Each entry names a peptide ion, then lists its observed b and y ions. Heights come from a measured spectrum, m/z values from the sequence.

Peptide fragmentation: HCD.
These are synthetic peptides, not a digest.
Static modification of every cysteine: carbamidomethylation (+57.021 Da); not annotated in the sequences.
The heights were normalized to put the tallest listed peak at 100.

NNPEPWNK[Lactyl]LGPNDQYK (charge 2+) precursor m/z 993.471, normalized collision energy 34
1531.75=36% = y12+
1434.70=6% = y11+
1248.62=22% = y10+
1134.58=17% = y9+
936.45=5% = y15++
934.46=38% = y8+
879.43=5% = y14++
821.38=100% = y7+
766.38=26% = y12++
764.36=31% = y6+
553.26=7% = y4+
455.19=10% = b4+
438.23=6% = y3+
326.15=19% = b3+
310.18=12% = y2+
229.09=48% = b2+
147.11=11% = y1+

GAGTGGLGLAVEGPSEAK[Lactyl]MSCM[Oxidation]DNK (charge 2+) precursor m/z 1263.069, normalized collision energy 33
1542.62=100% = y13+
983.52=24% = b12+
755.40=52% = b10+
684.37=36% = b9+
571.28=19% = b8+
523.22=47% = y4+
514.26=42% = b7+
376.18=39% = y3+
287.14=30% = b4+
261.16=82% = y2+
129.07=11% = b2+

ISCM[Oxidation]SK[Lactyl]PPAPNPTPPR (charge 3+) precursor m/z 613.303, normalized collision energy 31
946.51=10% = y9+
849.46=4% = y8+
783.87=13% = b14++
778.42=100% = y7+
681.37=7% = y6+
595.22=1% = b5+
567.32=63% = y5+
522.29=52% = y10++
473.76=5% = y9++
425.23=15% = y8++
389.71=29% = y7++
369.22=33% = y3+
361.15=14% = b3+
341.19=8% = y6++
284.17=47% = y5++
272.17=54% = y2+
235.64=4% = y4++
201.12=15% = b2+
175.12=42% = y1+

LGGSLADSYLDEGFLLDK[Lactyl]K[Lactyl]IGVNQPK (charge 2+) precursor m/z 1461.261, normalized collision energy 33
1945.03=11% = y16+
1830.00=8% = y15+
1700.96=19% = y14+
1496.87=22% = y12+
1383.78=22% = y11+
1270.70=36% = y10+
1155.67=35% = y9+
955.56=36% = y8+
864.41=9% = b9+
755.44=57% = y7+
701.35=11% = b8+
642.36=100% = y6+
614.31=13% = b7+
585.34=7% = y5+
499.29=6% = b6+
486.27=44% = y4+
428.25=9% = b5+
372.22=6% = y3+
315.17=17% = b4+
244.17=53% = y2+
147.11=12% = y1+

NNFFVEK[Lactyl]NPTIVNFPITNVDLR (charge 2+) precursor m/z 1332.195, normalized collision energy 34
1712.93=29% = y15+
1598.89=67% = y14+
1400.79=16% = y12+
1287.71=42% = y11+
1188.64=31% = y10+
1074.59=24% = y9+
927.53=65% = y8+
717.39=14% = y6+
523.23=25% = b4+
403.23=12% = y3+
376.16=87% = b3+
288.20=100% = y2+
229.09=37% = b2+
175.12=47% = y1+

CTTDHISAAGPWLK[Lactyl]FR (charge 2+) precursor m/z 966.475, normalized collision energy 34
1569.82=4% = y13+
1454.79=9% = y12+
1317.73=36% = y11+
1204.65=100% = y10+
1117.62=23% = y9+
1046.58=26% = y8+
1014.43=4% = b10+
975.54=25% = y7+
918.52=9% = y6+
635.39=4% = y4+
522.30=8% = y3+
322.19=5% = y2+
175.12=28% = y1+

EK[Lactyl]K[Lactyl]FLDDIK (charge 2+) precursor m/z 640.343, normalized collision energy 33
950.52=73% = y7+
750.40=100% = y6+
603.33=46% = y5+
575.82=5% = y8++
530.28=12% = b3+
490.25=36% = y4+
475.76=7% = y7++
375.22=19% = y3+
330.17=16% = b2+
260.20=55% = y2+
147.11=43% = y1+

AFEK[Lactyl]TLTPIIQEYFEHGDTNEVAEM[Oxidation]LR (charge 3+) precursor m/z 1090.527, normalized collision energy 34
1516.67=20% = y13+
1387.63=31% = y12+
1250.57=55% = y11+
1204.08=18% = b20++
1204.07=18% = y20++
1078.52=59% = y9+
913.90=22% = y15++
694.32=28% = y12++
635.32=21% = y5+
348.16=39% = b3+
288.20=25% = y2+
219.11=100% = b2+
175.12=93% = y1+

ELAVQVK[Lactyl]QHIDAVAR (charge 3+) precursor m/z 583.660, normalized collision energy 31
1208.67=9% = y10+
1109.61=21% = y9+
968.54=4% = b8+
909.49=29% = y8+
840.48=1% = b7+
810.47=5% = y14++
781.43=56% = y7+
753.92=55% = y13++
718.40=32% = y12++
668.87=41% = y11++
644.37=33% = y6+
640.37=1% = b6+
604.84=71% = y10++
555.31=100% = y9++
553.30=6% = b9++
531.29=32% = y5+
455.25=9% = y8++
416.26=45% = y4+
391.22=11% = y7++
345.22=4% = y3+
314.17=34% = b3+
246.16=11% = y2+
243.13=52% = b2+
175.12=39% = y1+

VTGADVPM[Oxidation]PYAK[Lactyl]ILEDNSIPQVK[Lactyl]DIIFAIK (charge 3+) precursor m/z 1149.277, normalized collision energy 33
1343.79=100% = y11+
1318.63=17% = b12+
1118.68=20% = y9+
1019.61=17% = y8+
704.47=12% = y6+
672.40=35% = y11++
640.33=34% = b7+
543.28=15% = b6+
478.30=18% = y4+
444.21=28% = b5+
329.18=26% = b4+
260.20=13% = y2+
258.14=19% = b3+
201.12=53% = b2+
147.11=55% = y1+

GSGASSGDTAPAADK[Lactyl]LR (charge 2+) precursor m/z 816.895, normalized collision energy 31
1360.67=17% = y13+
1273.64=20% = y12+
1186.61=33% = y11+
1145.47=1% = b14+
1129.58=9% = y10+
1014.56=18% = y9+
913.51=26% = y8+
842.47=100% = y7+
791.32=2% = b10+
720.28=4% = b9+
674.38=7% = y5+
619.23=9% = b8+
603.35=4% = y4+
488.32=11% = y3+
457.26=4% = y8++
360.15=9% = b5+
288.20=3% = y2+
273.12=16% = b4+
202.08=16% = b3+
175.12=31% = y1+
145.06=1% = b2+

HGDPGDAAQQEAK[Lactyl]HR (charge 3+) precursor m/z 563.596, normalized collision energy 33
1377.60=2% = b13+
1282.61=2% = y11+
1225.59=1% = y10+
1177.49=4% = b12+
1110.57=4% = y9+
1106.45=3% = b11+
1039.53=11% = y8+
977.41=4% = b10+
968.49=30% = y7+
849.35=25% = b9+
840.43=84% = y6+
776.36=7% = y14++
757.83=1% = b14++
747.85=3% = y13++
721.29=64% = b8+
712.37=75% = y5+
690.34=35% = y12++
650.25=100% = b7+
641.81=3% = y11++
613.30=1% = y10++
583.33=62% = y4+
579.22=79% = b6+
555.79=7% = y9++
553.73=3% = b11++
520.27=5% = y8++
512.29=25% = y3+
489.21=3% = b10++
484.75=4% = y7++
464.19=9% = b5+
425.18=3% = b9++
420.72=4% = y6++
407.17=2% = b4+
361.15=19% = b8++
356.69=3% = y5++
325.63=24% = b7++
312.18=28% = y2+
310.11=42% = b3+
292.17=7% = y4++
290.11=10% = b6++
256.65=3% = y3++
232.60=4% = b5++
204.09=1% = b4++
195.09=17% = b2+
175.12=23% = y1+
156.59=1% = y2++